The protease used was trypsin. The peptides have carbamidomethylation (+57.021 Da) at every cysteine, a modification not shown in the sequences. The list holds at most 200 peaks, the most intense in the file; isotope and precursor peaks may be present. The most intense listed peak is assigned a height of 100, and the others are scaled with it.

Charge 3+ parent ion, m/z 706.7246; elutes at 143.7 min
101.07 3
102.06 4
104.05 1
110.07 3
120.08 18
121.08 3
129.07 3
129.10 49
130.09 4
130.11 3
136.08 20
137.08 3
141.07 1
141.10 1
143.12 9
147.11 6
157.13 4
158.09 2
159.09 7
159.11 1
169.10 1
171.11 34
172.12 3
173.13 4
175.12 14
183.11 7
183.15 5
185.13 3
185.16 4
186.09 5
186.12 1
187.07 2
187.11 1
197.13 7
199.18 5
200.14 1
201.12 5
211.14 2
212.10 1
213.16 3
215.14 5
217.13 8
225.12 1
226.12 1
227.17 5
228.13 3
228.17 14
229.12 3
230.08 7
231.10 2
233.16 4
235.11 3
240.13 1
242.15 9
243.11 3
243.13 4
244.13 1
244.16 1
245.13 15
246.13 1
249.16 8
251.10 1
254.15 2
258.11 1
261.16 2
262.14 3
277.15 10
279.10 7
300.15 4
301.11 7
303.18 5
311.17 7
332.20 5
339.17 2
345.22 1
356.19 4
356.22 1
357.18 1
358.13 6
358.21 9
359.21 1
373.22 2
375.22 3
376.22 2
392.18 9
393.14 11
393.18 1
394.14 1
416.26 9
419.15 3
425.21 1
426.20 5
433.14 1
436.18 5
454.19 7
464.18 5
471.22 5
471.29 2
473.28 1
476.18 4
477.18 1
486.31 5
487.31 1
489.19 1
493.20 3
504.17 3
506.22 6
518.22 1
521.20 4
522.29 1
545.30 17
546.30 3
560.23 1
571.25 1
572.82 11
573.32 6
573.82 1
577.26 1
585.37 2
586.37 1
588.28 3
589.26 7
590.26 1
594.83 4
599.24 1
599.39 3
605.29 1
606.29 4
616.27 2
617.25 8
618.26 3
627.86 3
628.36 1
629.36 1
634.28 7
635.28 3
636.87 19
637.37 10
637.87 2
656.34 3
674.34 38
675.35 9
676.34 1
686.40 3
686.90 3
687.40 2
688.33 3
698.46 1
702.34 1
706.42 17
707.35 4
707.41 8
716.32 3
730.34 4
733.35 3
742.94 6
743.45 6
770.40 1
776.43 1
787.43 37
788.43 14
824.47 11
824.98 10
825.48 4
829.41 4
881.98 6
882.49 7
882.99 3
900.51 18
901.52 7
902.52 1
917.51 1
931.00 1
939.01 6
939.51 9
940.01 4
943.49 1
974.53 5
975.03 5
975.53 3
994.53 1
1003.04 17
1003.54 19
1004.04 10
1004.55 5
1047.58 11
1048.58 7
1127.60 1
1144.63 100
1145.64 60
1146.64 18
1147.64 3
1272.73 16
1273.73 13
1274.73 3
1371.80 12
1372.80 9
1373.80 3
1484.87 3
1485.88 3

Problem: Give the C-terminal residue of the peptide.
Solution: Arginine (R).

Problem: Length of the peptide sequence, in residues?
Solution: The peptide has 18 residues.

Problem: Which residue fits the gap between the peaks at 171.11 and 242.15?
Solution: Here the gap is 71.04, a match for alanine (A) with its residue mass of 71.04.

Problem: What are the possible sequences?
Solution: {"LGANDYIVKPFIIEELQR": 0.99}

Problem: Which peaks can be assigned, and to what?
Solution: 1144.63 y9, 1145.64 y9 M+1, 674.34 y5, 787.43 y6, 171.11 b2, 136.08 Y immonium, 636.87 y10++, 1003.54 y17++ M+1, 1146.64 y9 M+2, 900.51 y7, 120.08 F immonium, 545.30 y4, 1003.04 y17++, 1272.73 y10, 245.13 int. PF, 175.12 y1, 228.17 int. VK, 788.43 y6 M+1, 1273.73 y10 M+1, 1371.80 y11, 572.82 y9++, 393.14 int. NDY, 1047.58 y8, 824.47 y13++, 637.37 y10++ M+1, 1004.04 y17++ M+2, 277.15 int. YI, 824.98 y13++ M+1, 392.18 int. DYI, 143.12 a2, 416.26 y3, 358.21 int. PFI, 939.51 y15++ M+1, 242.15 b3, 675.35 y5 M+1, 1372.80 y11 M+1, 249.16 int. YI-CO, 617.25 b6-NH3, 217.13 int. PF-CO, 634.28 b6, 882.49 y7-H2O, 901.52 y7 M+1, 230.08 int. ND, 279.10 int. DY, 454.19 b5-NH3, 1048.58 y8 M+1, 301.11 int. AND, 742.94 y12++, 358.13 int. GAND, 506.22 int. NDYI, 939.01 y15++, 743.45 y12++ M+1, 573.32 y9++ M+1, 881.98 y14++, 974.53 b9, 215.14 int. IE-CO, 186.09 int. AN, 471.22 b5, 199.18 int. II-CO, 464.18 int. ANDY, 486.31 int. KPFI, 1004.55 y17++ M+3, 303.18 y2, 227.17 int. II, 185.16 int. IV-CO, 825.48 y13++ M+2, 356.19 b4, 730.34 b7-NH3, 940.01 y15++ M+2, 243.13 int. IE, 233.16 int. FI-CO, 829.41 b8-NH3, 606.29 a6, 102.06 E immonium, 213.16 int. IV, 627.86 y10-H2O++, 618.26 b6-NH3 M+1, 243.11 int. GAN, 546.30 y4 M+1, 1484.87 y12, 1147.64 y9 M+3, 686.40 y11++, 975.53 b9 M+1, 172.12 b2 M+1, 686.90 y11++ M+1, 137.08 Y immonium M+1, 635.28 b6 M+1, 101.07 Q immonium, 1274.73 y10 M+2, 1373.80 y11 M+2, 656.34 y5-H2O, 121.08 F immonium M+1, 1485.88 y12 M+1, 129.07 int. GA, 373.22 int. KPF, 687.40 y11++ M+2, 637.87 y10++ M+2, 339.17 b4-NH3, 158.09 y1-NH3, 471.29 int. PFII, 376.22 int. YIV, 261.16 int. FI, 616.27 b6-H2O, 628.36 y10-H2O++ M+1, 251.10 int. DY-CO, 573.82 y9++ M+2, 1127.60 y9-NH3, 902.52 y7 M+2, 676.34 y5 M+2, 225.12 int. IE-H2O, 246.13 int. PF M+1, 487.31 int. KPFI M+1, 994.53 y17-NH3++, 394.14 int. NDY M+1, 356.22 int. IIE, 359.21 int. PFI M+1, 393.18 int. DYI M+1, 770.40 y6-NH3

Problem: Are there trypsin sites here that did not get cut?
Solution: Missed cleavages: none.

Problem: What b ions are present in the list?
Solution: b2, b3, b4, b5, b6 and b9.

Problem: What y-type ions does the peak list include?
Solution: y1, y2, y3, y4, y5, y6, y7, y8, y9, y10, y11, y12, y13, y14, y15 and y17.